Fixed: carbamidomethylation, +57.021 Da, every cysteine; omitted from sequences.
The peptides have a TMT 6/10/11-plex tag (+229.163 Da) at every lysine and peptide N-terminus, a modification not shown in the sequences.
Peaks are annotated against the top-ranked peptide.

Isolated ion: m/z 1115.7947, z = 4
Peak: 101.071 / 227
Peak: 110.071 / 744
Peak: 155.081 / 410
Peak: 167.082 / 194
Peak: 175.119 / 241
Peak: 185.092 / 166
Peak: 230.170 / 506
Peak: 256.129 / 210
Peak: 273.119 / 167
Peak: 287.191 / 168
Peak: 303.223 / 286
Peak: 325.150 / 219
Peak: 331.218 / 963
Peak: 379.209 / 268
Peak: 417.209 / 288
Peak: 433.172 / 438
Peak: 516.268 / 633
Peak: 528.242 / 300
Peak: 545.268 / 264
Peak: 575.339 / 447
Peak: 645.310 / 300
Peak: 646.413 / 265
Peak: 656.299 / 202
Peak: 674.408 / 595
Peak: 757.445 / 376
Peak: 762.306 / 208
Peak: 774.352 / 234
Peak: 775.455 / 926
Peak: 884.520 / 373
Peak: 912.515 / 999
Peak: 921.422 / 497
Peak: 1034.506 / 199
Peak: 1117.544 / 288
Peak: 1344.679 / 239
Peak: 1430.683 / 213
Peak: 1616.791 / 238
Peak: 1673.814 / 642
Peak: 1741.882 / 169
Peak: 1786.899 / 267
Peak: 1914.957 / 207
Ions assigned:
ion	m/z
y1	175.119
y3	379.209
y4	516.268
y5	645.310
y6	774.352
y7	921.422
y8	1034.506
b1	331.218
b3	575.339
b4	674.408
b5	775.455
b6	912.515
b10	1344.679
b13	1616.791
b14	1673.814
b15	1786.899
b16	1914.957
y9-CH4SO	1117.544
y12-CH4SO	1430.683
b5-H2O	757.445
a1	303.223
a4	646.413
a6	884.520
internal-PG	155.081
internal-PS-H2O	167.082
internal-PS	185.092
internal-PGT	256.129
internal-TGN	273.119
internal-PGYD	433.172
internal-PGTSGQ	528.242
Imm-Q	101.071
Imm-H	110.071
intact tag	230.170
Proposed sequence: TPFVTHPGYDTGNGIQLPGTSGQQPSVGQQM[Oxidation]IFEEHGFR (good)
Modified residues: oxidation on M31
Precursor mass error: +0.1 ppm
Intensity explained: 90%
From protein: Fibronectin (FN1, P02751)
Location: 2111-2149
Organism: Homo sapiens

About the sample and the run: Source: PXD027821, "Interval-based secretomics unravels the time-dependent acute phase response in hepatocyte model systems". The sample was obtained from Homo sapiens. The sample: material: secretome (cell culture supernatant). Digestion of the proteins employed trypsin. The experiment used Q Exactive as its mass spectrometer.